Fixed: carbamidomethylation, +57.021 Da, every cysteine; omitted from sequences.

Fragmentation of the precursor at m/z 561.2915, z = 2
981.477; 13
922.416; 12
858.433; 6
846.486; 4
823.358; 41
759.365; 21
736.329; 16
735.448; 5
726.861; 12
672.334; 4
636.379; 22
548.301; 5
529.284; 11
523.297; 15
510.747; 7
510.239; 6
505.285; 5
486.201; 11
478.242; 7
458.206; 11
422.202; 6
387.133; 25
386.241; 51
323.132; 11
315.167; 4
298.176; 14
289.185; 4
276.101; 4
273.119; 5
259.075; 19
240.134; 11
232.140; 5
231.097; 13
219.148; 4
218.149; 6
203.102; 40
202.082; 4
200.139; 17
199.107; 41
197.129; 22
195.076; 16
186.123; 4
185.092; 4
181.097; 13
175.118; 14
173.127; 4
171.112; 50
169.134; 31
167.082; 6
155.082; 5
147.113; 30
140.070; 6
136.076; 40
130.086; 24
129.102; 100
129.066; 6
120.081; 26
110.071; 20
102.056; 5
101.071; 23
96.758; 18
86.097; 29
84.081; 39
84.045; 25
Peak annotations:
ion	m/z
y1+	147.113
y2+	218.149
y3+	289.185
y4+	386.241
y5+	523.297
y6+	636.379
y7+	735.448
b2+	259.075
b3+	387.133
b4+	486.201
y1-H2O+	129.102
y1-NH3+	130.086
y2-H2O+	200.139
y8-NH3+	846.486
b2-CH4SO+	195.076
b3-CH4SO+	323.132
b4-CH4SO+	422.202
a1+	84.045
a4+	458.206
internal PAA	240.134
K-NH3 immonium	84.081
L/I immonium	86.097
Q immonium	101.071
H immonium	110.071
Match: [Gln->pyro-Glu]-QM[Oxidation]QVLHPAAK - 99%
Mods: cyclisation to pyroglutamate on the N-terminus and oxidation on M2; Calculated monoisotopic mass: 1120.5699 Da; Error: -1.3 ppm; Matched intensity: 49%; Bonds covered: 8 of 9; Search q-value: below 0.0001; Residues the ladder does not order: Q1-M2

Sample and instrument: The sample originates from Trichoplax sp. H2. Sample details: material: whole animals. The sample was digested using trypsin. Fragmentation was carried out by HCD, with Q Exactive as the instrument.